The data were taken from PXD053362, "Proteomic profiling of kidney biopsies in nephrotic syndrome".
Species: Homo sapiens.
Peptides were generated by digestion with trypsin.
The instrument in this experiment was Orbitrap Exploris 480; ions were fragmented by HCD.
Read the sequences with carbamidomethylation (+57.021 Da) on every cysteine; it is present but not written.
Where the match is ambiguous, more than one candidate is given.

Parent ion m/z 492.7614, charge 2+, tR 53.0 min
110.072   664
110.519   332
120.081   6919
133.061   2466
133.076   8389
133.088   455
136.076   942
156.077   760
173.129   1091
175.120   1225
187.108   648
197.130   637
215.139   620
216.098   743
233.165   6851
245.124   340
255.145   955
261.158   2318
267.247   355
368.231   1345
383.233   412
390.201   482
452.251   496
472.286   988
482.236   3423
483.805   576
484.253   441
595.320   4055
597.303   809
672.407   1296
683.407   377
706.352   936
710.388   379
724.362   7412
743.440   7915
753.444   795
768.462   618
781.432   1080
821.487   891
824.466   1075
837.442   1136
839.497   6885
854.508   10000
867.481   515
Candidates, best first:
1. FLEIGYSR (99%)
PTMs: none
Calculated monoisotopic mass: 983.5076 Da
Precursor mass error: +0.6 ppm
Explained intensity: 40%
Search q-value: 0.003
Taxon: Homo sapiens
Residues whose order the peaks leave open: G5-S7
Interpreted peaks:
m/z 724.36: y6
m/z 120.08: immonium F
m/z 233.17: a2
m/z 595.32: y5
m/z 482.24: y4
m/z 261.16: b2
m/z 175.12: y1
m/z 837.44: y7
m/z 136.08: immonium Y
m/z 706.35: y6-H2O
m/z 390.20: b3
m/z 484.25: precursor-NH3^2+
m/z 245.12: y2-NH3